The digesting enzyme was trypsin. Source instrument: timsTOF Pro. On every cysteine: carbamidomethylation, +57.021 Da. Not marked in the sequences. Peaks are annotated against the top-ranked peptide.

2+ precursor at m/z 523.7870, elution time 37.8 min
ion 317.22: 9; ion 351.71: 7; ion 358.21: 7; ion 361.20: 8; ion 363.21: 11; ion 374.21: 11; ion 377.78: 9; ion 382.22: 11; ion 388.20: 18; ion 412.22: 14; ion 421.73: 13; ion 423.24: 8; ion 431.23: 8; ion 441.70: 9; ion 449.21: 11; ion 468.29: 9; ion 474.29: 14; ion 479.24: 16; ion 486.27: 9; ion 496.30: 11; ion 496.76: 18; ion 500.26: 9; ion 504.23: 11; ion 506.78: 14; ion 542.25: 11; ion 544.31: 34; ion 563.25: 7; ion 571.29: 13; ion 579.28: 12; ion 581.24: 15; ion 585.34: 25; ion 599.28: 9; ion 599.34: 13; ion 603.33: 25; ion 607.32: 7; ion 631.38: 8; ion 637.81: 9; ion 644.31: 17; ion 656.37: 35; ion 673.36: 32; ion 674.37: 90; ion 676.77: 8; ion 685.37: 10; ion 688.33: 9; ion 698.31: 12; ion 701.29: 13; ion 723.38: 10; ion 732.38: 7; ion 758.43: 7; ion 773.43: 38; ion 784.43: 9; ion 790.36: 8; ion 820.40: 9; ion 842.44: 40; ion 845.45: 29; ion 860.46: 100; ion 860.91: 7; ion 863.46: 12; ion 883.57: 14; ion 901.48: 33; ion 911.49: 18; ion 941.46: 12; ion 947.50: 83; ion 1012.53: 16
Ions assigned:
361.20: y3
421.73: y8-18(2+)
474.29: y4
603.33: y5
656.37: y6-18
674.37: y6
773.43: y7
860.46: y8
947.50: y9
Best hit: VSSVAELVDK
Estimated confidence: 99%
Modified residues: none
Calculated mass: 1045.5655 Da
Precursor error: -5.8 ppm
Matched intensity: 36%
Backbone bonds with an ion: 7 of 9
Precursor neutral mass: 1045.559 Da
Order taken from the database: V8-K10